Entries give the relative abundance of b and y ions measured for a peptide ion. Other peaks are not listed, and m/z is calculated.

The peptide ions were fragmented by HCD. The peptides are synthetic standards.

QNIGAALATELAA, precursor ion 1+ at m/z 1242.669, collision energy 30
{243.109, 48} (b2)
{356.193, 78} (b3)
{484.251, 61} (b5)
{555.289, 91} (b6)
{668.373, 100} (b7)
{739.410, 52} (b8)
{840.457, 26} (b9)
{969.500, 26} (b10)

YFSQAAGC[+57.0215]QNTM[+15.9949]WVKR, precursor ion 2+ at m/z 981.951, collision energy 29
{175.119, 37} (y1)
{303.214, 42} (y2)
{311.139, 52} (b2)
{398.171, 18} (b3)
{402.282, 26} (y3)
{526.230, 21} (b4)
{588.362, 30} (y4)
{597.267, 27} (b5)
{668.304, 11} (b6)
{683.821, 15} (y11++)
{719.340, 24} (y12++)
{735.397, 10} (y5)
{783.369, 33} (y13++)
{826.885, 67} (y14++)
{836.445, 18} (y6)
{900.419, 15} (y15++)
{1078.546, 23} (y8)
{1238.577, 25} (y9)
{1295.598, 100} (y10)
{1366.635, 79} (y11)
{1437.673, 47} (y12)
{1652.763, 14} (y14)

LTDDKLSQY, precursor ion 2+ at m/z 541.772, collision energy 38
{182.081, 70} (y1)
{215.139, 55} (b2)
{310.140, 10} (y2)
{330.166, 4} (b3)
{397.172, 9} (y3)
{445.193, 15} (b4)
{510.256, 6} (y4)
{573.288, 100} (b5)
{638.351, 17} (y5)
{686.372, 17} (b6)
{753.378, 28} (y6)
{773.404, 10} (b7)
{868.405, 41} (y7)
{901.463, 3} (b8)
{969.452, 32} (y8)

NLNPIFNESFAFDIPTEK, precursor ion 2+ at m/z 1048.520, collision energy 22
{147.113, 2} (y1)
{228.134, 55} (b2)
{276.155, 1} (y2)
{342.177, 26} (b3)
{377.203, 2} (y3)
{439.230, 6} (b4)
{474.256, 100} (y4)
{552.314, 11} (b5)
{587.340, 15} (y5)
{699.382, 10} (b6)
{702.367, 13} (y6)
{813.425, 3} (b7)
{849.435, 12} (y7)
{877.935, 73} (y15++)
{920.472, 14} (y8)
{934.957, 42} (y16++)
{942.468, 6} (b8)
{991.499, 2} (y17++)
{1029.500, 4} (b9)
{1067.541, 9} (y9)
{1154.573, 17} (y10)
{1176.568, 3} (b10)
{1247.605, 3} (b11)
{1283.615, 9} (y11)
{1394.674, 4} (b12)
{1397.658, 23} (y12)
{1509.701, 5} (b13)
{1544.727, 24} (y13)
{1622.785, 14} (b14)
{1657.811, 3} (y14)
{1754.864, 41} (y15)
{1868.906, 3} (y16)

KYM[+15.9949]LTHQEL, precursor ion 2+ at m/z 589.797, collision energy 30
{132.102, 12} (y1)
{261.145, 3} (y2)
{292.166, 8} (b2)
{389.203, 11} (y3)
{395.699, 14} (b6++)
{439.201, 5} (b3)
{459.729, 74} (b7++)
{524.250, 100} (b8++)
{525.750, 2} (y8++)
{526.262, 19} (y4)
{552.285, 5} (b4)
{627.310, 15} (y5)
{653.333, 8} (b5)
{740.394, 12} (y6)
{790.392, 51} (b6)
{887.429, 15} (y7)
{918.450, 12} (b7)
{1047.493, 2} (b8)
{1050.492, 23} (y8)

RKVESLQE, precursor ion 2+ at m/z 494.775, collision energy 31
{148.060, 26} (y1)
{276.119, 35} (y2)
{357.219, 27} (b6++)
{384.272, 10} (b3)
{421.248, 47} (b7++)
{513.314, 36} (b4)
{600.346, 32} (b5)
{713.430, 100} (b6)
{841.489, 40} (b7)

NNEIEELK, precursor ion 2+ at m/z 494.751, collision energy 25
{147.113, 23} (y1)
{229.093, 56} (b2)
{260.197, 31} (y2)
{358.136, 31} (b3)
{389.239, 19} (y3)
{437.729, 12} (y7++)
{471.220, 5} (b4)
{518.282, 83} (y4)
{600.262, 2} (b5)
{631.366, 100} (y5)
{729.305, 2} (b6)
{760.409, 92} (y6)
{874.452, 15} (y7)

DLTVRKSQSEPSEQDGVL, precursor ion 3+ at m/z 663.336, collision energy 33
{132.102, 100} (y1)
{229.118, 37} (b2)
{231.170, 12} (y2)
{330.166, 19} (b3)
{357.219, 6} (b6++)
{572.801, 18} (b10++)
{585.336, 14} (b5)
{621.328, 19} (b11++)
{664.844, 35} (b12++)
{729.365, 57} (b13++)
{793.394, 29} (b14++)
{844.405, 15} (y8)
{850.908, 20} (b15++)
{879.419, 46} (b16++)
{928.521, 6} (b8)
{928.953, 8} (b17++)
{1144.596, 27} (b10)

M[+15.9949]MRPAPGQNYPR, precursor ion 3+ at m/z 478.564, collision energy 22
{175.119, 3} (y1)
{266.622, 3} (b4++)
{272.172, 21} (y2)
{275.143, 3} (y4++)
{302.141, 26} (b5++)
{339.172, 8} (y5++)
{350.667, 8} (b6++)
{379.178, 13} (b7++)
{416.209, 87} (y7++)
{435.184, 5} (b3)
{435.235, 21} (y3)
{443.207, 26} (b8++)
{500.229, 13} (b9++)
{549.278, 63} (y4)
{578.305, 18} (y10++)
{581.760, 8} (b10++)
{603.274, 100} (b5)
{643.825, 11} (y11++)
{677.337, 13} (y5)
{734.358, 24} (y6)
{757.348, 18} (b7)
{831.411, 16} (y7)
{885.407, 5} (b8)
{999.450, 3} (b9)

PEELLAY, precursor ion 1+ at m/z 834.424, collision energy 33
{227.103, 41} (b2)
{253.118, 3} (y2)
{356.145, 100} (b3)
{469.229, 73} (b4)
{582.313, 15} (b5)
{608.329, 4} (y5)
{653.350, 6} (b6)